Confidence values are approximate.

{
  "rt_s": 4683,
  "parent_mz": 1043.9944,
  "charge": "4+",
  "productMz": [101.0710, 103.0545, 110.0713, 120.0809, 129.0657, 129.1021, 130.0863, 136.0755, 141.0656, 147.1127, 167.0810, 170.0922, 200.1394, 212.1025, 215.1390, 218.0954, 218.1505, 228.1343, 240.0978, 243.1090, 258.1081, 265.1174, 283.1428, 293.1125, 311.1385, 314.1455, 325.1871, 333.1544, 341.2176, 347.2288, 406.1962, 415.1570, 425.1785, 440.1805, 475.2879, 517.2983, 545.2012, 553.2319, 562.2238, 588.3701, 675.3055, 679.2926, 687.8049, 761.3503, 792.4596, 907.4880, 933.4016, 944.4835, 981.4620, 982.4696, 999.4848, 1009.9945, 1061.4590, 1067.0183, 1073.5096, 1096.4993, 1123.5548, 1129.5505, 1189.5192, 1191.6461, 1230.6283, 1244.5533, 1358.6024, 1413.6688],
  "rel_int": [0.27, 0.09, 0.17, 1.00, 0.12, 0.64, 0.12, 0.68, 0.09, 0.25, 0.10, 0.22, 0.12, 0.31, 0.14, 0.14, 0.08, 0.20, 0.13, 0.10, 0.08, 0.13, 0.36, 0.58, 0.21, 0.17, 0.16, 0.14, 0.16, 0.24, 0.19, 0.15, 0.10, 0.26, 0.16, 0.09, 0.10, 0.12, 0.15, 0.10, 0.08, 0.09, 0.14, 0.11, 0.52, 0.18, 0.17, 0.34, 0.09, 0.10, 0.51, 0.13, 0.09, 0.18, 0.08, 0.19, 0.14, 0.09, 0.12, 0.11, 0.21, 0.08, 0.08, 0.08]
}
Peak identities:
ion	m/z
y1	147.11
y3	347.23
y4	475.29
y5	588.37
y7	792.46
y8	907.49
y10	1191.65
y16^2	944.48
y17^2	1009.99
y18^2	1067.02
y19^2	1123.55
b4	415.16
b5	562.22
b8	933.40
b9	1061.46
b10	1189.52
b12^2	687.80
y1-18	129.10
y1-17	130.09
b5-17	545.20
b12-17^2	679.29
internal LN-28	200.14
internal PN	212.10
internal LN	228.13
internal EQ-18	240.10
internal QN	243.11
internal EQ	258.11
internal YE-28	265.12
internal FY-28	283.14
internal YE	293.11
internal FY	311.14
internal QNA	314.15
internal PNL	325.19
internal NAF	333.15
internal ILN	341.22
internal YEI	406.20
internal FYE	440.18
imm. Q	101.07
imm. F	120.08
imm. Y	136.08
Likeliest peptide: ADNNFNKEQQNAFYEILNMPNLNEEQRN(deam)GFIQSLK as its M+1 isotope
Assignment confidence: 75%
Not ruled out: ADNNFNKEQQN(deam)AFYEILNMPNLNEEQRN(deam)GFIQSLK (5%)

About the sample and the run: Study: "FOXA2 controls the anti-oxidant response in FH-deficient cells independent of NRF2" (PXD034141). The sample originates from Mus musculus. Sample conditions: strain: Fh1-/- clone 1 cell line; material: cells; genotype: Fh1 knockout; treatment: normal IgG pull-down; time: 48 hours culture; extract: RIME immunoprecipitation, on-bead tryptic digest. Proteins were digested with trypsin. Acquired on Q Exactive HF with HCD.